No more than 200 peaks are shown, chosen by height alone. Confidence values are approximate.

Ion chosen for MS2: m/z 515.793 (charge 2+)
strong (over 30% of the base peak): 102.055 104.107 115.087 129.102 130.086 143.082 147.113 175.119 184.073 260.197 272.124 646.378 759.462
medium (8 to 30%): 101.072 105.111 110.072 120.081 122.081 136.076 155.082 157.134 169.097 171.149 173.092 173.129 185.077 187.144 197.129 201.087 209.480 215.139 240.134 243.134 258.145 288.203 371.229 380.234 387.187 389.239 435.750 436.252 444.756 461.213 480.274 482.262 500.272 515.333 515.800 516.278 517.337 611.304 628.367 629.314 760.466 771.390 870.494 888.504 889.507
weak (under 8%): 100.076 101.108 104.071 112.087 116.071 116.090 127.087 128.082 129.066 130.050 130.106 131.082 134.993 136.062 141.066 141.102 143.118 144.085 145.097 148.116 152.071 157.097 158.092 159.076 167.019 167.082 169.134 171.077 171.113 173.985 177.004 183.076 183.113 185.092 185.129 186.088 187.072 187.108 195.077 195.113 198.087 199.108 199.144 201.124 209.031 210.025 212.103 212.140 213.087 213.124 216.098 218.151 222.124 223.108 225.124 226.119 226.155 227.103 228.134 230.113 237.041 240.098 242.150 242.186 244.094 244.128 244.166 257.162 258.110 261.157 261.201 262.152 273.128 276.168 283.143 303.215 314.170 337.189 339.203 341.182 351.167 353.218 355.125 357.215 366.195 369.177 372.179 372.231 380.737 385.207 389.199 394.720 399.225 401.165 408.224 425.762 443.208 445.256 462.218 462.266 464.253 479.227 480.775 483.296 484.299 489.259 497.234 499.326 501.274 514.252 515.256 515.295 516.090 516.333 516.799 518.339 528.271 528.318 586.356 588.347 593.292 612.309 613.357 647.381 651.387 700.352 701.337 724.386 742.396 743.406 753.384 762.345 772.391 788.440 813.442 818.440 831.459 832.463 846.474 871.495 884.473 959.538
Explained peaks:
ion	m/z
y1 +K	147.113
y2 +L	260.197
y3 +E	389.239
y5 +EK	646.378
y6 +I	759.462
y6^2+	380.234
y7 +E	888.504
y7^2+	444.756
y8 +A	959.538
y8^2+	480.274
b2 +AA	143.082
b3 +E	272.124
b4 +I	385.207
b7 +EKE	771.390
b8 +L	884.473
y1-H2O	129.102
y1-NH3	130.086
y2-H2O	242.186
y3-H2O	371.229
y4-H2O	499.326
y5-H2O	628.367
y7-H2O	870.494
y7-H2O^2+	435.750
b7-H2O	753.384
a2	115.087
a3	244.128
a4	357.215
int. AE-CO	173.092
int. AE-H2O	183.076
int. AE	201.087
int. EI-CO	215.139
int. EI-H2O	225.124
int. EK-H2O	240.134
int. EI	243.134
int. EK	258.145
int. AEI	314.170
int. EKE-H2O	369.177
int. EIE	372.179
int. EKE	387.187
int. EIEK	500.272
immonium K	101.108
immonium E	102.055
a2 isotope	116.090
y1-H2O isotope	130.106
b2 isotope	144.085
y1 isotope	148.116
y2 isotope	261.201
b3 isotope	273.128
y3-H2O isotope	372.231
y6^2+ isotope	380.737
y7-H2O^2+ isotope	436.252
y7^2+ isotope	445.256
y8^2+ isotope	480.775
int. EIEK isotope	501.274
y5 isotope	647.381
y6 isotope	760.466
b7 isotope	772.391
y7-H2O isotope	871.495
y7 isotope	889.507
Sequences that fit:
- AAEIEKELK	near certain, 99%
Intensity explained: 55%
Bonds covered: 7 of 8
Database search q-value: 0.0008
Observed mass: 1029.571 Da

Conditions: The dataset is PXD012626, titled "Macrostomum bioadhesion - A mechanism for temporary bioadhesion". Sample from Macrostomum lignano. The sample: strain: DV1. Protease: trypsin. How were the spectra acquired? On Q Exactive, using HCD.